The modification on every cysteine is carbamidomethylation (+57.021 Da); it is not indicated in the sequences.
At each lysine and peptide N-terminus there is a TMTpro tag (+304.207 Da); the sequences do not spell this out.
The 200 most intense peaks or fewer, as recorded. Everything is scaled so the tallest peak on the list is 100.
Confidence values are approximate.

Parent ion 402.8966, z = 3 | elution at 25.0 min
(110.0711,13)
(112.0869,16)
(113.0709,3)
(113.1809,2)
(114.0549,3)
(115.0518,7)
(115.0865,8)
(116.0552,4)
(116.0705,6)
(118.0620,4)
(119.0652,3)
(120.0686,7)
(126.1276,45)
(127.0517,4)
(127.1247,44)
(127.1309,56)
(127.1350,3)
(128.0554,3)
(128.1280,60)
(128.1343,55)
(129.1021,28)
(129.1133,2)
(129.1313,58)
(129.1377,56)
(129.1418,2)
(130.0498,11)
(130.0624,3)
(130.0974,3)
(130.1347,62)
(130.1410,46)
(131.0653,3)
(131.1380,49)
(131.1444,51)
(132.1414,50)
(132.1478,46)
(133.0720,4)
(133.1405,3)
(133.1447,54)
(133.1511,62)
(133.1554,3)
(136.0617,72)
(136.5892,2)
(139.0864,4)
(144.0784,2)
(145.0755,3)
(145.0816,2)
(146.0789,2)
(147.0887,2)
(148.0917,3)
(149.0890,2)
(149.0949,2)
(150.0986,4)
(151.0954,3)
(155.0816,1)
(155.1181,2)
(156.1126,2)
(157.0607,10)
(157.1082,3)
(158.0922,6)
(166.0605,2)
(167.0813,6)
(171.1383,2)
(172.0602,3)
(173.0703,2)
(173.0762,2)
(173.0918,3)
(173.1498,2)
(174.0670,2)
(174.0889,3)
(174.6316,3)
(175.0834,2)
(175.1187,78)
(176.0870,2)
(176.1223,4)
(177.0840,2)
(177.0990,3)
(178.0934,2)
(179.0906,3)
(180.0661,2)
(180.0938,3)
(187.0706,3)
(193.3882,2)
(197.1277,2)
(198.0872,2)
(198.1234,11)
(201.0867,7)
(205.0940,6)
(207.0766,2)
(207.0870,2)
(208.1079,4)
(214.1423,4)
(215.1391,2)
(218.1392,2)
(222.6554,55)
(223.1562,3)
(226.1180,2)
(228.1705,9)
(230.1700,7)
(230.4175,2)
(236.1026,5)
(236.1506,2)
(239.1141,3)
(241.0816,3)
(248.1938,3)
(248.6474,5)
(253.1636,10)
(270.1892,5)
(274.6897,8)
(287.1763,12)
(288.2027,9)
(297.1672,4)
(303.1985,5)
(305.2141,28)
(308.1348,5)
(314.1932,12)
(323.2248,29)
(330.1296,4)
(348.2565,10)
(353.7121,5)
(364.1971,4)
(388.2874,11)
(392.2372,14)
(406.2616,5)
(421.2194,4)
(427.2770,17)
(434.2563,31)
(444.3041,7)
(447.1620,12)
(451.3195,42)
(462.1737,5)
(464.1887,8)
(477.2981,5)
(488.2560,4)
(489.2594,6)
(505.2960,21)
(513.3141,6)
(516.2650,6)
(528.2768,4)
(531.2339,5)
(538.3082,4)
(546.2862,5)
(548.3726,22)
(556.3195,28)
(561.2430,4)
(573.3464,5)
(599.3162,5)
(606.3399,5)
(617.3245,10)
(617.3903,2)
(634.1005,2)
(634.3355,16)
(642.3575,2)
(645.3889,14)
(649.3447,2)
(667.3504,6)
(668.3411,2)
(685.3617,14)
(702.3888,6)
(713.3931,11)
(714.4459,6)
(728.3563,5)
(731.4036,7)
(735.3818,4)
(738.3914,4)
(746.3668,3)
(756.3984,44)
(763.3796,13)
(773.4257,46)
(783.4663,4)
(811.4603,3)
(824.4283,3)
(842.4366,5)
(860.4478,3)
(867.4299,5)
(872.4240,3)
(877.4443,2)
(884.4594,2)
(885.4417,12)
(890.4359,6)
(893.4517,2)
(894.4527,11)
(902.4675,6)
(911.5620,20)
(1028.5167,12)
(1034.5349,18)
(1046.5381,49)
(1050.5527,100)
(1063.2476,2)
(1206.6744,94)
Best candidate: EAEEIRR, probability 0.95
PTMs: only the fixed ones
Elemental formula: C44[13C]7H88N14[15N]2O17
Mass error: -0.8 ppm
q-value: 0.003
Taxon: Rattus norvegicus
Measured neutral mass: 1205.668 Da
Order not shown by the fragments: I5-R6
Fragment matches: 112.0869 (imm(R-NH3)); 126.1276 (reporter); 127.1247 (reporter); 127.1309 (reporter); 127.1350 (reporter); 128.1280 (reporter); 128.1343 (reporter); 129.1133 (imm(R)); 129.1313 (reporter); 129.1377 (reporter); 129.1418 (reporter); 130.1347 (reporter); 130.1410 (reporter); 131.1380 (reporter); 131.1444 (reporter); 132.1414 (reporter); 132.1478 (reporter); 133.1405 (reporter); 133.1447 (reporter); 133.1511 (reporter); 133.1554 (reporter); 157.1082 (y1-H2O); 158.0922 (y1-NH3); 175.1187 (y1); 176.1223 (y1 iso1); 214.1423 (y3-NH3++); 222.6554 (y3++); 223.1562 (y3++ iso1); 287.1763 (y4++); 305.2141 (cleaved tag); 314.1932 (y2-NH3); 330.1296 (internal-AEE); 406.2616 (a1); 427.2770 (y3-NH3); 434.2563 (b1); 444.3041 (y3); 477.2981 (a2); 505.2960 (b2); 528.2768 (internal-EEIR); 556.3195 (y4-NH3); 573.3464 (y4); 606.3399 (a3); 634.3355 (b3); 685.3617 (y5-NH3); 702.3888 (y5); 735.3818 (a4); 756.3984 (y6-NH3); 763.3796 (b4); 773.4257 (y6); 1206.6744 (precursor)

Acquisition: organism=Rattus norvegicus. Enzyme: trypsin. Acquired on Q Exactive HF.